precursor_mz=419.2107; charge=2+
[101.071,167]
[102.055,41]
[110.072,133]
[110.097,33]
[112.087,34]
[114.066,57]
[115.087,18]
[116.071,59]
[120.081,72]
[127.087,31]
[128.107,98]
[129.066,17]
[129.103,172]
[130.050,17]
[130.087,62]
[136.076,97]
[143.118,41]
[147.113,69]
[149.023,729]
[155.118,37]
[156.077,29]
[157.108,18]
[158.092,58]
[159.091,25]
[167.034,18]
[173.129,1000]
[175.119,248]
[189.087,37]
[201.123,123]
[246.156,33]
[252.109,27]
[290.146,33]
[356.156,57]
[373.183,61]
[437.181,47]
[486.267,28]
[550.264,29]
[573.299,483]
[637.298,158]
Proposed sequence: TVSIM[+15.9949]DR (0.99)
Modifications: oxidation on M5
Elemental formula: C33H60N10O13S
Calculated monoisotopic mass: 836.4062 Da
Mass error: +0.8 ppm
Intensity explained: 52%
Bond coverage: 5 of 6
Species: Rattus norvegicus
Precursor neutral mass: 836.407 Da
Order not fixed by the main ion series: T1-V2
Interpreted peaks:
[101.071,167] (?)
[102.055,41] (?)
[110.072,133] (?)
[110.097,33] (?)
[112.087,34] (immonium R-NH3)
[114.066,57] (?)
[115.087,18] (?)
[116.071,59] (?)
[120.081,72] (?)
[127.087,31] (?)
[128.107,98] (?)
[129.066,17] (?)
[129.103,172] (?)
[130.050,17] (?)
[130.087,62] (?)
[136.076,97] (?)
[143.118,41] (?)
[147.113,69] (?)
[149.023,729] (?)
[155.118,37] (?)
[156.077,29] (?)
[157.108,18] (y1-H2O)
[158.092,58] (y1-NH3)
[159.091,25] (?)
[167.034,18] (?)
[173.129,1000] (a2)
[175.119,248] (y1)
[189.087,37] (?)
[201.123,123] (b2)
[246.156,33] (?)
[252.109,27] (?)
[290.146,33] (y2)
[356.156,57] (?)
[373.183,61] (y3-CH4SO)
[437.181,47] (y3)
[486.267,28] (y4-CH4SO)
[550.264,29] (y4)
[573.299,483] (y5-CH4SO)
[637.298,158] (y5)

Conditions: In terms of species, the sample is from Rattus norvegicus. Experimental condition: method: nanoLC-MS/MS, data-dependent acquisition, label-free. The protease used was trypsin.